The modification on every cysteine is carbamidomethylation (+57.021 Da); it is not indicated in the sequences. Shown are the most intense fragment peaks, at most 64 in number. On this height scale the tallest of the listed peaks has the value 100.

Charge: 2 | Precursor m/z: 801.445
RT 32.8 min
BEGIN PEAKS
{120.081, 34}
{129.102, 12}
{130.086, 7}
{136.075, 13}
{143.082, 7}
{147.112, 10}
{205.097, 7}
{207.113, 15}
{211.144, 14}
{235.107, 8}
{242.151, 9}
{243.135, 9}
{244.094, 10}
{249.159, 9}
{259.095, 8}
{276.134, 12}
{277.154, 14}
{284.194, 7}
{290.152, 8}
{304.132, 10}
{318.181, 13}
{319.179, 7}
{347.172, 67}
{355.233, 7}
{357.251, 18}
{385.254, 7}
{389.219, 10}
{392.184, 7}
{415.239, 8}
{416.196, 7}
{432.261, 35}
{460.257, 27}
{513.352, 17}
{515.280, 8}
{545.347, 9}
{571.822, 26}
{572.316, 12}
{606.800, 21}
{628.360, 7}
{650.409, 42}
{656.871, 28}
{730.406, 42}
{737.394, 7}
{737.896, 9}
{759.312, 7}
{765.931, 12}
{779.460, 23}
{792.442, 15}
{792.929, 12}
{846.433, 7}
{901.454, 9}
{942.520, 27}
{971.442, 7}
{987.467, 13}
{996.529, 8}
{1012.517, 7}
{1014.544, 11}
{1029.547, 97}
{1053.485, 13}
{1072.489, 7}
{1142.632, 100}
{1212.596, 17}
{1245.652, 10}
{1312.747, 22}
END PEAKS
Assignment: AAFGILSYEHRPLK - secure, 99%
Modified residues: none; Bonds covered: 12 of 13; Precursor neutral mass: 1600.875 Da; Residues whose order the peaks leave open: P12-L13
Ion assignments:
- 120.081: imm. F
- 129.102: y1-H2O
- 130.086: y1-NH3
- 136.075: imm. Y
- 143.082: b2
- 147.112: y1
- 205.097: int(FG)
- 211.144: int(PL)
- 276.134: int(AFG)
- 290.152: b3
- 318.181: int(FGI)
- 319.179: a4
- 347.172: b4
- 357.251: y3
- 389.219: int(AFGI)
- 432.261: a5
- 460.257: b5
- 513.352: y4
- 515.280: y8^2
- 571.822: y9^2
- 628.360: y10^2
- 650.409: y5
- 656.871: y11^2
- 730.406: y12^2
- 765.931: y13^2
- 779.460: y6
- 792.442: parent-H2O^2
- 792.929: parent-NH3^2
- 942.520: y7
- 1012.517: y8-NH3
- 1029.547: y8
- 1142.632: y9
- 1245.652: b11
- 1312.747: y11

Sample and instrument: Sample conditions: run type: standard. Fragment ions were generated by HCD. The peptides are synthetic standards.